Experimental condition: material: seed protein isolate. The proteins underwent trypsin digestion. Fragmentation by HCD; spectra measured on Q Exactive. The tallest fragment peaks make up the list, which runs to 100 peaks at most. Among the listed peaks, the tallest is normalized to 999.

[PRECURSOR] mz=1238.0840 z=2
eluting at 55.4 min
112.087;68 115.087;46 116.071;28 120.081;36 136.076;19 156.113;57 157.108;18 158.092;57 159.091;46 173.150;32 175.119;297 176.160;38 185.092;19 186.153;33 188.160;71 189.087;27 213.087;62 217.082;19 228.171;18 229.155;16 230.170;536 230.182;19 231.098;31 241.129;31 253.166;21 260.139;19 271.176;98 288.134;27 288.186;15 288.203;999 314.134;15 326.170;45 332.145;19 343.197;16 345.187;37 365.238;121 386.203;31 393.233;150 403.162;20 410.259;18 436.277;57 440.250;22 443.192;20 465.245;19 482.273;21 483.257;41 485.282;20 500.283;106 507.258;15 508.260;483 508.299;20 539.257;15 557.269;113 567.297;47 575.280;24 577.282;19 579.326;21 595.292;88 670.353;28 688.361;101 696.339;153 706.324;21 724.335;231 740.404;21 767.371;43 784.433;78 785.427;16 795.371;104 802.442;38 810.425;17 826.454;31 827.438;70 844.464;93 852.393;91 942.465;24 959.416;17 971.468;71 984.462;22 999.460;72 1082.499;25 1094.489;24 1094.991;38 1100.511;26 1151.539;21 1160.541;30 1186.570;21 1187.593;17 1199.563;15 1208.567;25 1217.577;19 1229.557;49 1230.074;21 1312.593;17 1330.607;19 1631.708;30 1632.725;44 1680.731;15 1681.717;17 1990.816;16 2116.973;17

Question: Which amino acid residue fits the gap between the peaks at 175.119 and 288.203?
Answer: Between the peaks lies a gap of 113.084, matching leucine or isoleucine (L/I), for which the residue mass is 113.084.

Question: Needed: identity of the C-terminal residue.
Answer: Arginine, symbol R.

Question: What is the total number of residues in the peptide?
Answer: Number of residues: 19.

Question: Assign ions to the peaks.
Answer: 112.09 [immonium R-17] | 120.08 [immonium F] | 136.08 [immonium Y] | 157.11 [y1-18] | 158.09 [y1-17] | 159.09 [immonium W] | 175.12 [y1] | 185.09 [internal-PD-28] | 189.09 [internal-ST] | 213.09 [internal-PD] | 217.08 [internal-SE] | 230.17 [cleaved tag] | 231.10 [internal-TE] | 260.14 [internal-TW-28] | 271.18 [y2-17] | 288.13 [internal-TW] | 288.20 [y2] | 314.13 [internal-TET-18] | 326.17 [internal-PDL] | 332.15 [internal-TET] | 345.19 [internal-STR] | 365.24 [a1] | 386.20 [y3-17] | 393.23 [b1] | 403.16 [internal-TWD] | 482.27 [y4-18] | 483.26 [y4-17] | 500.28 [y4] | 508.26 [b2] | 567.30 [a3] | 577.28 [b3-18] | 595.29 [b3] | 696.34 [a4] | 706.32 [b4-18] | 724.34 [b4] | 740.40 [y6-17] | 795.37 [b5] | 826.45 [y7-18] | 827.44 [y7-17] | 844.46 [y7] | 852.39 [b6] | 942.47 [y8-17] | 971.47 [a7] | 984.46 [y17(2+)] | 999.46 [b7] | 1082.50 [b8-18] | 1094.49 [b17(2+)] | 1094.99 [b17(2+)+i] | 1100.51 [b8] | 1229.56 [b9] | 1312.59 [b10-18] | 1330.61 [b10] | 1631.71 [b12]

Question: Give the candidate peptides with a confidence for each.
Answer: (+229.16)-YDSEAGFTETWDSTRPDLR
Match probability: 0.99